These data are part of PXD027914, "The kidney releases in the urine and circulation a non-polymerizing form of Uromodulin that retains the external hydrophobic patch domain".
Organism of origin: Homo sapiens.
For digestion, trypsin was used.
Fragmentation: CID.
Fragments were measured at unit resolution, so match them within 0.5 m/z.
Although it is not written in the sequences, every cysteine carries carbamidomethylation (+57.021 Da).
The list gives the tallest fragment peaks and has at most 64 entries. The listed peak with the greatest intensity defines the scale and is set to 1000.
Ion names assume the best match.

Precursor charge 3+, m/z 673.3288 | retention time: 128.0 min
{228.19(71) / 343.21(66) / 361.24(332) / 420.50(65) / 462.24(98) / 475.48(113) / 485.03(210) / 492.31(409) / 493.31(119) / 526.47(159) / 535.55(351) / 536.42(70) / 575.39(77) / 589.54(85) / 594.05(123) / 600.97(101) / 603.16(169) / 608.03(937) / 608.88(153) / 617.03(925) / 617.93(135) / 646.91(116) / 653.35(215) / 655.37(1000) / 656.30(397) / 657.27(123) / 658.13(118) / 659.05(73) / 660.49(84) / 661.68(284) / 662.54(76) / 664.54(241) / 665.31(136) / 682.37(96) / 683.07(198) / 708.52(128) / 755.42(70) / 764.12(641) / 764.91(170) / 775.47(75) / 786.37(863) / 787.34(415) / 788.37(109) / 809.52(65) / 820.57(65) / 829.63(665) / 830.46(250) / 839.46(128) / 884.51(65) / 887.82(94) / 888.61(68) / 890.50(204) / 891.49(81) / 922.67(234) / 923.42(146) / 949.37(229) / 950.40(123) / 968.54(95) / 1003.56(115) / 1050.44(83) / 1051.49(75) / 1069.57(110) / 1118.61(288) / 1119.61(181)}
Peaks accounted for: {"361.24": "y2+", "492.31": "y3+", "655.37": "y4+", "786.37": "y5+", "949.37": "y6+", "475.48": "y6++", "1050.44": "y7+", "708.52": "b6+", "839.46": "b7+", "420.50": "b7++", "968.54": "b8+", "485.03": "b8++", "1069.57": "b9+", "535.55": "b9++", "617.03": "b10++", "682.37": "b11++", "764.12": "b12++", "829.63": "b13++", "922.67": "b14++", "343.21": "y2-H2O+", "646.91": "y9-H2O++", "809.52": "y12-H2O++", "608.03": "b10-H2O++", "820.57": "b13-H2O++", "493.31": "y3+ iso1", "656.30": "y4+ iso1", "787.34": "y5+ iso1", "950.40": "y6+ iso1"}
Ranked matches:
* ILRPEVMETYMYMWR, probability 0.99
Mods: none; Theoretical neutral mass: 2016.9624 Da; Precursor error: +1.1 ppm; Explained intensity: 65%; Bond coverage: 9 of 14; Protein match: Mannosyl-oligosaccharide 1,2-alpha-mannosidase IA (MAN1A1, P33908); Location: 543-557; Taxon: Homo sapiens; Precursor neutral mass: 2016.965 Da; Residues the ladder does not order: I1-V6